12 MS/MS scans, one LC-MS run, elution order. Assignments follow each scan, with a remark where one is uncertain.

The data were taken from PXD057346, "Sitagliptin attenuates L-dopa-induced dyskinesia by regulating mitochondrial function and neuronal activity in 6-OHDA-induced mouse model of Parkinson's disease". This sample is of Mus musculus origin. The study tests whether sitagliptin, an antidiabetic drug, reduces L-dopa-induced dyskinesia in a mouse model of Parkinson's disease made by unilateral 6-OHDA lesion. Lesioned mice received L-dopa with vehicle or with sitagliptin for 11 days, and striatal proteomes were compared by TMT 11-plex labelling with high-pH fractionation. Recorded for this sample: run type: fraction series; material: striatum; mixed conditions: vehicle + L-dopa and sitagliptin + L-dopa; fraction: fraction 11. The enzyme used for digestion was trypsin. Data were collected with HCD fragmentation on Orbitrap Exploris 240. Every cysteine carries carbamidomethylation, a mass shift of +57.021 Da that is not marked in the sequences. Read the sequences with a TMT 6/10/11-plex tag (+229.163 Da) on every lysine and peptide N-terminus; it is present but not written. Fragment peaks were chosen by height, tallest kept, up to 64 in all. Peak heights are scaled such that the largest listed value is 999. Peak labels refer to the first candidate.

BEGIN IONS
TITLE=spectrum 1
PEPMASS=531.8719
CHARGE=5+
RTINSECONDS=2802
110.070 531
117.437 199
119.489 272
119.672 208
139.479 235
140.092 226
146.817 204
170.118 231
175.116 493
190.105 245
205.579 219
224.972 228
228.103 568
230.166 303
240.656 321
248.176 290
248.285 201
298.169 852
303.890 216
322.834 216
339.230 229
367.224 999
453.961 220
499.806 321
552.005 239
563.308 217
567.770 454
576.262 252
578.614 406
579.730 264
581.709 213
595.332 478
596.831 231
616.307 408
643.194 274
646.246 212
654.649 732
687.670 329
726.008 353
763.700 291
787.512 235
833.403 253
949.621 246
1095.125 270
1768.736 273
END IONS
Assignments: 175.116 = y1, 576.262 = y5, 567.770 = y10 2+, 578.614 = y15 3+, 616.307 = y16 3+, 654.649 = y17 3+, 687.670 = y18 3+, 726.008 = y19 3+, 763.700 = y20 3+, 367.224 = b1, 240.656 = b2 2+, 595.332 = b3, 298.169 = b3 2+, 339.230 = a1, 110.070 = immonium H, 230.166 = intact tag
Possible identities:
#1 HLDVDLDRQSLSSIDRNASER	0.90
Mods: only the fixed ones
Bond coverage: 9 of 20
Protein's organism: Mus musculus
Precursor neutral mass: 2654.323 Da

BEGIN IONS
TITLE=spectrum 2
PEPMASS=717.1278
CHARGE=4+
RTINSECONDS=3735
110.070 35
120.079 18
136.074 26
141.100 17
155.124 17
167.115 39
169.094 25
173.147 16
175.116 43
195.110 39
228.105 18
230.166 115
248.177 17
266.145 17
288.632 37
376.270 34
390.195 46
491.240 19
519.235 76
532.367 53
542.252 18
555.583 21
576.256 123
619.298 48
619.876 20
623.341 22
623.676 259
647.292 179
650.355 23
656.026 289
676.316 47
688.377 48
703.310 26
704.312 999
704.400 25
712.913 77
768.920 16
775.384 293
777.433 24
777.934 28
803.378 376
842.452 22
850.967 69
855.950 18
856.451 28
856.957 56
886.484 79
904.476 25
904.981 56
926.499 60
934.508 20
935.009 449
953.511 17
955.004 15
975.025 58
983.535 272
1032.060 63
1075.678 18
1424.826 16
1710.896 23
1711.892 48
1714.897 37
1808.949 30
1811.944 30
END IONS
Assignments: 175.116 = y1, 532.367 = y2, 1075.678 = y5, 619.876 = y6 2+, 1424.826 = y7, 712.913 = y7 2+, 777.433 = y8 2+, 850.967 = y9 2+, 886.484 = y10 2+, 935.009 = y11 2+, 623.676 = y11 3+, 983.535 = y12 2+, 656.026 = y12 3+, 1032.060 = y13 2+, 688.377 = y13 3+, 390.195 = b1, 519.235 = b2, 576.256 = b3, 647.292 = b4, 704.312 = b5, 803.378 = b6, 704.400 = y7-NH3 2+, 768.920 = y8-NH3 2+, 842.452 = y9-NH3 2+, 926.499 = y11-NH3 2+, 975.025 = y12-NH3 2+, 491.240 = a2, 619.298 = a4, 676.316 = a5, 775.384 = a6, 141.100 = internal PA-CO, 167.115 = internal PP-CO, 169.094 = internal PA, 195.110 = internal PP, 266.145 = internal PPA, 542.252 = internal PPAFE, 120.079 = immonium F, 136.074 = immonium Y, 230.166 = intact tag, 777.934 = y8 2+ isotope
Possible identities:
#1 CEGAGVPPPAFEWYKGEKR	0.99
Mods: only the fixed ones
Bond coverage: 16 of 18
Protein's organism: Mus musculus
Precursor neutral mass: 2864.482 Da

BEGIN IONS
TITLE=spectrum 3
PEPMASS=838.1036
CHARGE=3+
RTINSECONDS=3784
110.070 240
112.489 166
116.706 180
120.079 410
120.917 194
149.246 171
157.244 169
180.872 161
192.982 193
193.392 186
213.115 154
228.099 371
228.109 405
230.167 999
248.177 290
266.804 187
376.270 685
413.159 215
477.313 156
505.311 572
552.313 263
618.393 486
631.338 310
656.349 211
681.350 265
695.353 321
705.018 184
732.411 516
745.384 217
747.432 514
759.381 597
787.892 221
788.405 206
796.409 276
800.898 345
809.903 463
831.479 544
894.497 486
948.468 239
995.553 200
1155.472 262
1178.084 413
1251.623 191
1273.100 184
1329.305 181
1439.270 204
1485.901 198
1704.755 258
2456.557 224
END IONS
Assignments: 376.270 = y1, 505.311 = y2, 618.393 = y3, 747.432 = y4, 894.497 = y5, 995.553 = y6, 695.353 = b10 2+, 759.381 = b11 2+, 809.903 = b12 2+, 732.411 = b4-NH3, 831.479 = b5-NH3, 800.898 = b12-H2O 2+, 413.159 = internal PGEE, 120.079 = immonium F, 230.167 = intact tag
Possible identities:
#1 TYRVVPGEEEQTFEIEK	0.90
Mods: only the fixed ones
Bond coverage: 7 of 16
Protein's organism: Mus musculus
Precursor neutral mass: 2511.289 Da

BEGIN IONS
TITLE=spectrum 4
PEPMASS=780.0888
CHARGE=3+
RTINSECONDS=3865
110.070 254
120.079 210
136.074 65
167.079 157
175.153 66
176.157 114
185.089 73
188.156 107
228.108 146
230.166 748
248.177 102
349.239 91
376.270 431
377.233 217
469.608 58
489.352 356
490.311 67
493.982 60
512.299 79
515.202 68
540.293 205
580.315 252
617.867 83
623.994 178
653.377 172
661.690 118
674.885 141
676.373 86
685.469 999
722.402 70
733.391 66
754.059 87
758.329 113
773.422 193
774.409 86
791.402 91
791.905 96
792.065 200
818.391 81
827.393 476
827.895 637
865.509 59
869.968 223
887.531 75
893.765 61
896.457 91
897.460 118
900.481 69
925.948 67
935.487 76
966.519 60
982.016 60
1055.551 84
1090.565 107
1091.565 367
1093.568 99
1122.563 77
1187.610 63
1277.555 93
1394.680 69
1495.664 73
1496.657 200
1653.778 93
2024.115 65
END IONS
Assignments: 376.270 = y1, 489.352 = y2, 685.469 = y4, 887.531 = y6, 377.233 = b1, 540.293 = b2, 653.377 = b3, 896.457 = b5, 1653.778 = b12, 827.393 = b12 2+, 1122.563 = b7-NH3, 818.391 = b12-H2O 2+, 349.239 = a1, 512.299 = a2, 774.409 = parent-NH3 3+, 515.202 = internal PSQSD, 120.079 = immonium F, 136.074 = immonium Y, 230.166 = intact tag, 827.895 = b12 2+ isotope
Possible identities:
#1 FYLQDRSPSQSDPVLK	0.99
Mods: only the fixed ones
Bond coverage: 8 of 15
Protein's organism: Mus musculus
Precursor neutral mass: 2337.245 Da

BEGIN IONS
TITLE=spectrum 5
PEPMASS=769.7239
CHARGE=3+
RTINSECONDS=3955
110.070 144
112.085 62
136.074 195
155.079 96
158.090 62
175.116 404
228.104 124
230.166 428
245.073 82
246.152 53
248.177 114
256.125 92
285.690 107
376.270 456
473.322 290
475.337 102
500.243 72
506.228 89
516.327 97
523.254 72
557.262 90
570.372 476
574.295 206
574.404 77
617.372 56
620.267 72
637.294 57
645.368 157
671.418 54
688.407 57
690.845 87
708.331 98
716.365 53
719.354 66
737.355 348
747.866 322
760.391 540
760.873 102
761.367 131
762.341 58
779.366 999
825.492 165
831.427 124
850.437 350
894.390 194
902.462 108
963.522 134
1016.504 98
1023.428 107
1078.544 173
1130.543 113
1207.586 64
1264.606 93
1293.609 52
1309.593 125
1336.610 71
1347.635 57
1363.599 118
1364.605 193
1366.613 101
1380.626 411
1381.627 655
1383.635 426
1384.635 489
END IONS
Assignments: 376.270 = y1, 473.322 = y2, 570.372 = y3, 285.690 = y3 2+, 671.418 = y4, 825.492 = y6, 574.295 = b3, 737.355 = b4, 850.437 = b5, 963.522 = b6, 1078.544 = b7, 1207.586 = b8, 1264.606 = b9, 1347.635 = b10-CH4SO, 256.125 = internal PGT, 136.074 = immonium Y, 230.166 = intact tag
Possible identities:
#1 SQEYLLDEGM(ox)APGTPPK	0.99
Mods: oxidation on M10
Bond coverage: 12 of 16
Protein's organism: Mus musculus
Precursor neutral mass: 2306.150 Da

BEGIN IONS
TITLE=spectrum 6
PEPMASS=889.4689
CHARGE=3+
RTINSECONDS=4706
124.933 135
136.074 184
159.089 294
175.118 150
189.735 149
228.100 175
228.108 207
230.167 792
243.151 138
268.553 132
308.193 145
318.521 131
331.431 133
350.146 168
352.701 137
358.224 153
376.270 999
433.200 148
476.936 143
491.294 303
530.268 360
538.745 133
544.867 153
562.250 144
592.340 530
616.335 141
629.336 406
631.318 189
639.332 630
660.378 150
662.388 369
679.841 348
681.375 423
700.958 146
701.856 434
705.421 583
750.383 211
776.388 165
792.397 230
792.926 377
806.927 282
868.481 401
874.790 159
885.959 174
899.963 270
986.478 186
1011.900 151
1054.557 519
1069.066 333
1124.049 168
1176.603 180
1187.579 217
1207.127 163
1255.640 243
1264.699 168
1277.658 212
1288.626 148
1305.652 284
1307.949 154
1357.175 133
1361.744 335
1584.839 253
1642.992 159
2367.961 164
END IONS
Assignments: 376.270 = y1, 491.294 = y2, 592.340 = y3, 705.421 = y4, 868.481 = y5, 1054.557 = y6, 1264.699 = y8, 1361.744 = y9, 681.375 = y9 2+, 1069.066 = y16 2+, 358.224 = b1, 530.268 = b3, 629.336 = b4, 792.397 = b5, 1305.652 = b10, 701.856 = b11 2+, 750.383 = b12 2+, 806.927 = b13 2+, 899.963 = b14 2+, 1187.579 = b9-NH3, 1288.626 = b10-NH3, 1277.658 = a10, 308.193 = internal PPI, 350.146 = internal WY, 136.074 = immonium Y, 159.089 = immonium W, 230.167 = intact tag
Possible identities:
#1 QGDVYRQGATPPIWYLTDK	0.99
Mods: only the fixed ones
Bond coverage: 13 of 18
Protein's organism: Mus musculus
Precursor neutral mass: 2665.385 Da

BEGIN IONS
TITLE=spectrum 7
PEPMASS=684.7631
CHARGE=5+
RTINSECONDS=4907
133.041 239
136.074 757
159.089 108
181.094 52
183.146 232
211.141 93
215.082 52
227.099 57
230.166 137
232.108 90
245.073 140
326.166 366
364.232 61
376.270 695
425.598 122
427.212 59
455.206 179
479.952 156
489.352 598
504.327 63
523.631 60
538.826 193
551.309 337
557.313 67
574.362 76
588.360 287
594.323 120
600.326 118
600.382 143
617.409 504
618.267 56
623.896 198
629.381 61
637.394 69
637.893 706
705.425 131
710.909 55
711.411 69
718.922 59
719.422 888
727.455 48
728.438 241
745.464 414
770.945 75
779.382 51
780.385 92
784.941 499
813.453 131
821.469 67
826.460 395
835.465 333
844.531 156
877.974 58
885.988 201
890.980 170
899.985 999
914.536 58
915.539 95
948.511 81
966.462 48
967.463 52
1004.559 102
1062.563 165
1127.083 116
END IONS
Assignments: 376.270 = y1, 489.352 = y2, 617.409 = y3, 745.464 = y4, 844.531 = y5, 1004.559 = y6, 538.826 = b5 2+, 588.360 = b6 2+, 637.893 = b7 2+, 425.598 = b7 3+, 719.422 = b8 2+, 479.952 = b8 3+, 784.941 = b9 2+, 523.631 = b9 3+, 835.465 = b10 2+, 557.313 = b10 3+, 899.985 = b11 2+, 600.326 = b11 3+, 948.511 = b12 2+, 1062.563 = b14 2+, 1127.083 = b15 2+, 600.382 = y3-NH3, 727.455 = y4-H2O, 728.438 = y4-NH3, 629.381 = b7-NH3 2+, 710.909 = b8-NH3 2+, 826.460 = b10-H2O 2+, 890.980 = b11-H2O 2+, 183.146 = internal PI-CO, 211.141 = internal PI, 227.099 = internal EP, 245.073 = internal DE, 326.166 = internal PID, 455.206 = internal EPID, 618.267 = internal PIDEY, 133.041 = immonium C(cam), 136.074 = immonium Y, 230.166 = intact tag, 711.411 = b8-NH3 2+ isotope
Possible identities:
#1 KRGFEVVYMTEPIDEYCVQQLK	0.99
Mods: only the fixed ones
Bond coverage: 16 of 21
Protein's organism: Mus musculus
Precursor neutral mass: 3418.779 Da

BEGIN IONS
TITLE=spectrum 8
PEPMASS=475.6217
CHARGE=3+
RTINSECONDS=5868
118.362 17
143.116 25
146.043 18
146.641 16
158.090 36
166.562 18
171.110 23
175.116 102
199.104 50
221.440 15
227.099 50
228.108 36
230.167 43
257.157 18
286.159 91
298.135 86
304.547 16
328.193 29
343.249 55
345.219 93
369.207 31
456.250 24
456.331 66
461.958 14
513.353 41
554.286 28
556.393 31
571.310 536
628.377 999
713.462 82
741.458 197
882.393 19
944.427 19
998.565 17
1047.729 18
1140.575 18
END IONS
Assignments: 175.116 = y1, 345.219 = y3, 571.310 = y5, 286.159 = y5 2+, 343.249 = b1, 456.331 = b2, 513.353 = b3, 628.377 = b4, 741.458 = b5, 158.090 = y1-NH3, 257.157 = y2-NH3, 328.193 = y3-NH3, 456.250 = y4-H2O, 554.286 = y5-NH3, 713.462 = a5, 143.116 = internal LG-CO, 171.110 = internal LG, 199.104 = internal PE-CO, 227.099 = internal PE, 298.135 = internal PEA, 230.167 = intact tag
Possible identities:
#1 LLGDLLPEAVR	0.99
Mods: only the fixed ones
Bond coverage: 8 of 10
Protein's organism: Mus musculus
Precursor neutral mass: 1423.843 Da

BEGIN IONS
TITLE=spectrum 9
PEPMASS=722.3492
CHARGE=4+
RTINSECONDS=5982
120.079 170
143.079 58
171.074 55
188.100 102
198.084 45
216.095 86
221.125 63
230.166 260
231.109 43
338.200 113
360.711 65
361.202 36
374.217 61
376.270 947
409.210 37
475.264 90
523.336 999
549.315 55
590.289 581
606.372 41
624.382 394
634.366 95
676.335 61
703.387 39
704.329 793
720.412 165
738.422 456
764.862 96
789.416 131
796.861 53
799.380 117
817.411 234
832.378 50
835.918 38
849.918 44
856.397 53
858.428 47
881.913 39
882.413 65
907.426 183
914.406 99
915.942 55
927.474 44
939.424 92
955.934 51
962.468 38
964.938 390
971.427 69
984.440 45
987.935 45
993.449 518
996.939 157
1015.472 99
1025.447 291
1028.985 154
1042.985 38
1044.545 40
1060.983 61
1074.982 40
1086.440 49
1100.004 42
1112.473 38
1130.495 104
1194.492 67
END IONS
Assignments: 376.270 = y1, 523.336 = y2, 624.382 = y3, 738.422 = y4, 374.217 = b2, 475.264 = b3, 590.289 = b4, 704.329 = b5, 817.411 = b6, 1194.492 = b9, 796.861 = b12 2+, 832.378 = b13 2+, 881.913 = b14 2+, 939.424 = b15 2+, 996.939 = b16 2+, 1025.447 = b17 2+, 1074.982 = b18 2+, 606.372 = y3-H2O, 720.412 = y4-H2O, 360.711 = y4-H2O 2+, 361.202 = y4-NH3 2+, 1015.472 = b8-CH4SO, 1130.495 = b9-CH4SO, 987.935 = b16-H2O 2+, 676.335 = a5, 789.416 = a6, 188.100 = internal NT-CO, 198.084 = internal NT-H2O, 216.095 = internal NT, 120.079 = immonium F, 230.166 = intact tag, 882.413 = b14 2+ isotope
Possible identities:
#1 GSTDNLM(ox)DDIERAVDDGVNTFK	0.99
Mods: oxidation on M7
Bond coverage: 16 of 21
Precursor neutral mass: 2885.368 Da

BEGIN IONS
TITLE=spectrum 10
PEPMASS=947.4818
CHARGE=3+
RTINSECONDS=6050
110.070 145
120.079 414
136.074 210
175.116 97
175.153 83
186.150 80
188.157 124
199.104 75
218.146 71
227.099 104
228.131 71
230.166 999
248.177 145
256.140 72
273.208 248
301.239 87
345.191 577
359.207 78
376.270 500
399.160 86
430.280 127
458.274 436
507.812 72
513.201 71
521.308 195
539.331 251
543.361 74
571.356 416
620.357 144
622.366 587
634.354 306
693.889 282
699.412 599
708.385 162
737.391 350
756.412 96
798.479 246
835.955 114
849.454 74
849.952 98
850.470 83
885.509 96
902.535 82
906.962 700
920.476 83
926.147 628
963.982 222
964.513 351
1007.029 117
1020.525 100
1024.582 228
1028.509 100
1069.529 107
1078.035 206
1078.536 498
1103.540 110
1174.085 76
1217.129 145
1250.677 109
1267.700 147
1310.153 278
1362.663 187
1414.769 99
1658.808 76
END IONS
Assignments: 376.270 = y1, 539.331 = y2, 1028.509 = y6, 345.191 = b1, 458.274 = b2, 571.356 = b3, 699.412 = b4, 798.479 = b5, 885.509 = b6, 521.308 = b7 2+, 1267.700 = b9, 634.354 = b9 2+, 1414.769 = b10, 756.412 = b11 2+, 849.454 = b12 2+, 906.962 = b13 2+, 963.982 = b14 2+, 1020.525 = b15 2+, 1078.035 = b16 2+, 622.366 = y3-CH4SO, 737.391 = y4-CH4SO, 850.470 = y5-CH4SO, 964.513 = y6-CH4SO, 1362.663 = y9-CH4SO, 1024.582 = b7-NH3, 1250.677 = b9-NH3, 1069.529 = b16-NH3 2+, 430.280 = a2, 543.361 = a3, 926.147 = parent-CH4SO 3+, 199.104 = internal PE-CO, 227.099 = internal PE, 228.131 = internal QV, 399.160 = internal PWD, 513.201 = internal PWDN, 120.079 = immonium F, 136.074 = immonium Y, 230.166 = intact tag, 849.952 = b12 2+ isotope, 1078.536 = b16 2+ isotope
Possible identities:
#1 DLLQVSRPEFPWDNIDM(ox)YK	0.99
Mods: oxidation on M17
Bond coverage: 17 of 18
Protein's organism: Mus musculus
Precursor neutral mass: 2839.424 Da

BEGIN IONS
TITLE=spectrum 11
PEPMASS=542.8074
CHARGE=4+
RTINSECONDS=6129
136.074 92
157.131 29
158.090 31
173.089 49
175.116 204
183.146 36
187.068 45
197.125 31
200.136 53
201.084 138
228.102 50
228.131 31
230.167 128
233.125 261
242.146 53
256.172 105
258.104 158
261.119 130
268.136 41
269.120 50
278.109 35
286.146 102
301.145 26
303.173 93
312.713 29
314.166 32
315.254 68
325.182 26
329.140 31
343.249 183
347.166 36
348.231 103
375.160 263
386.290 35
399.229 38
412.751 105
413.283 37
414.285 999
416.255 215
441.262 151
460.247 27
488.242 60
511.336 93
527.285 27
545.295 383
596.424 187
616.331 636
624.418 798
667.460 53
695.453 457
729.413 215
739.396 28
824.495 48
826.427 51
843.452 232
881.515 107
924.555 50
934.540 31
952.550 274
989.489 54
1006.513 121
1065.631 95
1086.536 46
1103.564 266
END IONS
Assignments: 175.116 = y1, 303.173 = y2, 416.255 = y3, 545.295 = y4, 616.331 = y5, 729.413 = y6, 843.452 = y7, 1006.513 = y8, 1103.564 = y9, 343.249 = b1, 414.285 = b2, 511.336 = b3, 624.418 = b4, 695.453 = b5, 824.495 = b6, 881.515 = b7, 952.550 = b8, 1065.631 = b9, 158.090 = y1-NH3, 286.146 = y2-NH3, 399.229 = y3-NH3, 527.285 = y4-H2O, 826.427 = y7-NH3, 989.489 = y8-NH3, 1086.536 = y9-NH3, 934.540 = b8-H2O, 315.254 = a1, 386.290 = a2, 596.424 = a4, 667.460 = a5, 924.555 = a8, 173.089 = internal AE-CO, 187.068 = internal EG, 200.136 = internal NL-CO, 201.084 = internal AE, 228.131 = internal NL, 233.125 = internal PY-CO, 242.146 = internal LQ, 258.104 = internal AEG, 261.119 = internal PY, 278.109 = internal YN, 314.166 = internal LAE, 329.140 = internal AEGA, 375.160 = internal PYN, 488.242 = internal LPYN, 136.074 = immonium Y, 230.167 = intact tag
Possible identities:
#1 IAPLAEGALPYNLAELQR	0.99
Mods: only the fixed ones
Bond coverage: 17 of 17
Protein's organism: Mus musculus
Precursor neutral mass: 2167.200 Da

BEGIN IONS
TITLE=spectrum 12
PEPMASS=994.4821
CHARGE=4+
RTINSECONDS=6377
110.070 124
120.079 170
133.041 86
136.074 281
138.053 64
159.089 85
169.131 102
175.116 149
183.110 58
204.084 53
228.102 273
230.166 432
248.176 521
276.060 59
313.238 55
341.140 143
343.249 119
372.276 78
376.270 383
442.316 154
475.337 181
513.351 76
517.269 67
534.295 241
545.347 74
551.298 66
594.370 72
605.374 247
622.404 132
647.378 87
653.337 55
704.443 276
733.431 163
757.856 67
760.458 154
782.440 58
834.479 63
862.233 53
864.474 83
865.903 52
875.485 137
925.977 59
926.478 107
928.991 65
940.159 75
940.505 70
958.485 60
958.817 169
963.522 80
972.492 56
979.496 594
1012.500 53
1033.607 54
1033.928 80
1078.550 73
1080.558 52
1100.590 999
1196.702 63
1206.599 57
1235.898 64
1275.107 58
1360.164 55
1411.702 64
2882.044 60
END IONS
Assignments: 175.116 = y1, 534.295 = y4, 647.378 = y5, 760.458 = y6, 875.485 = y7, 1100.590 = y9, 343.249 = b1, 442.316 = b2, 605.374 = b3, 704.443 = b4, 864.474 = b5, 979.496 = b6, 926.478 = b12 2+, 517.269 = y4-NH3, 276.060 = internal CD, 341.140 = internal PQD, 133.041 = immonium C(cam), 136.074 = immonium Y, 159.089 = immonium W, 230.166 = intact tag
Possible identities:
#1 LVYVCDPVM(ox)GDKWNGEGSMYVPQDLLPVYR	0.80
#2 LVYVCDPVMGDKWNGEGSM(ox)YVPQDLLPVYR	0.05
Too few site-determining ions to place the modification firmly.
Protein's organism: Mus musculus
Precursor neutral mass: 3973.899 Da